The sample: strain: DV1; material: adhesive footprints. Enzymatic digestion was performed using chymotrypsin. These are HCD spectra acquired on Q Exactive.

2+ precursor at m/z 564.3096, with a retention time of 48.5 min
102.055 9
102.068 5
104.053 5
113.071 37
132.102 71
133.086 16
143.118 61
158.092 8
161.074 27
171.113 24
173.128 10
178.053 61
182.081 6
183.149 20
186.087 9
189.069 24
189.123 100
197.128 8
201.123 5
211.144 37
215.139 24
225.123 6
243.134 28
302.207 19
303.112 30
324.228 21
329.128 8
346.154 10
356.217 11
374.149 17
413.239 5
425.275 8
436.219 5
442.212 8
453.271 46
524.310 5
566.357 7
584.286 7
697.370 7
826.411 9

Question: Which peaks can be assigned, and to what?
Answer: 132.102 [y1]; 189.123 [y2]; 302.207 [y3]; 189.069 [b2]; 303.112 [b3]; 374.149 [b4]; 584.286 [b6]; 697.370 [b7]; 826.411 [b8]; 171.113 [y2-H2O]; 413.239 [y4-H2O]; 161.074 [a2]; 346.154 [a4]; 324.228 [PLL internal]; 356.217 [LLE internal]; 453.271 [PLLE internal]; 566.357 [PLLEI internal]; 102.055 [imm(E)]; 104.053 [imm(M)]

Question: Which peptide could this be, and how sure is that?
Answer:
- GMNAPLLEIGL	0.99

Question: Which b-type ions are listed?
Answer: b2, b3, b4, b6, b7 and b8.

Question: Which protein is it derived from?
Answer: VWFD domain-containing protein (A0A1I8H5S9), residues 1154 to 1164; it is shared, with other genes numbering 3.

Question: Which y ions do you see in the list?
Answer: y1, y2 and y3.

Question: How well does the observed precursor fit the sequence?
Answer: Compared with the calculated m/z (564.3101), the error amounts to -0.9 ppm.